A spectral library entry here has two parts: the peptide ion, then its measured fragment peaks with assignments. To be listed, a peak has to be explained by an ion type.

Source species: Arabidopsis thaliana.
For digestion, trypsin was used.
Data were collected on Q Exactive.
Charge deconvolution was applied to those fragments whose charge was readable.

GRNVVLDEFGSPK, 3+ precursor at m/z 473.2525
102.055 45 imm E / 120.081 67 imm F
129.102 74 y1-H2O+ / 130.086 30 y1-NH3+
147.112 60 y1+ / 226.155 16 y2-H2O+
244.165 87 y2+ / 255.145 19 b5-NH3++
328.172 24 b3+ / 370.206 17 y4-H2O+
399.245 35 a4+ / 427.240 100 b4+
498.312 18 a5+ / 526.308 85 b5+
535.282 27 y5+ / 664.325 25 y6+
754.413 24 b7+ / 779.356 47 y7+
892.443 39 y8+
Confidence: near certain

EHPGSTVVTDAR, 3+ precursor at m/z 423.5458
88.040 3 imm D / 102.056 9 a1+
110.072 11 imm H / 155.082 7 PG internal
158.093 4 y1-NH3+ / 159.077 14 DA-CO internal
175.119 13 y1+ / 187.072 10 DA internal
217.083 4 TD internal / 231.620 4 y4++
246.156 100 y2+ / 249.099 14 b2-H2O+
267.109 21 b2+ / 343.162 8 PGST internal
361.183 11 y3+ / 462.231 67 y4+
561.299 65 y5+ / 591.256 32 b6-H2O+
609.262 13 b6+ / 690.316 12 b7-H2O+
708.330 10 b7+
Confidence: near certain